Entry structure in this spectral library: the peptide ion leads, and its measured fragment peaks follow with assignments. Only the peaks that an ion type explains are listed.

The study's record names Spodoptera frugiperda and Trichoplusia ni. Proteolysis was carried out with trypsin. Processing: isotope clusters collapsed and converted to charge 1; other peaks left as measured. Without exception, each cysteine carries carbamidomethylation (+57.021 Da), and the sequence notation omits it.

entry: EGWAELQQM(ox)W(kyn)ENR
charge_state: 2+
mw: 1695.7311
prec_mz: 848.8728
masses: [159.092, 175.119, 289.162, 355.140, 373.150, 418.205, 426.177, 444.188, 555.218, 591.251, 608.277, 691.316, 755.313, 819.375, 883.372, 947.432, 1011.430, 1060.516, 1124.515, 1189.560, 1253.556, 1260.596, 1324.594]
heights: [1.000, 0.232, 0.232, 0.374, 0.176, 0.093, 0.175, 0.120, 0.104, 0.101, 0.151, 0.119, 0.114, 0.211, 0.118, 0.326, 0.200, 0.363, 0.177, 0.286, 0.112, 0.232, 0.089]
assignment: ["imm W", "y1", "y2", "b3-18", "b3", "y3", "b4-18", "b4", "b5-18", "y4-17", "y4", "y5-64", "y5", "y6-64", "y6", "y7-64", "y7", "y8-64", "y8", "y9-64", "y9", "y10-64", "y10"]
How sure: 90%

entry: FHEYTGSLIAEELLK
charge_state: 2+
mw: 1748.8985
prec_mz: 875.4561
masses: [110.072, 120.081, 129.102, 130.086, 136.076, 147.113, 173.128, 201.087, 201.123, 257.140, 260.197, 267.109, 285.135, 296.196, 314.208, 330.131, 373.283, 396.166, 414.177, 443.214, 502.324, 577.244, 702.402, 917.416, 935.411, 1048.515, 1072.636, 1173.671, 1336.742, 1377.636, 1465.789, 1602.837]
heights: [0.281, 0.178, 0.225, 0.148, 0.149, 0.265, 0.226, 0.098, 0.503, 0.208, 0.154, 0.089, 1.000, 0.045, 0.064, 0.040, 0.041, 0.047, 0.434, 0.060, 0.054, 0.046, 0.112, 0.052, 0.048, 0.066, 0.041, 0.058, 0.116, 0.050, 0.126, 0.059]
assignment: ["imm H", "imm F", "y1-18", "y1-17", "imm Y", "y1", "SL-28 internal", "AE internal", "SL internal", "a2", "y2", "HE internal", "b2", "SLI-18 internal", "SLI internal", "AEE internal", "y3", "b3-18", "b3", "IAEE internal", "y4", "b4", "y6", "b8-18", "b8", "b9", "y10", "y11", "y12", "b12", "y13", "y14"]
How sure: 99%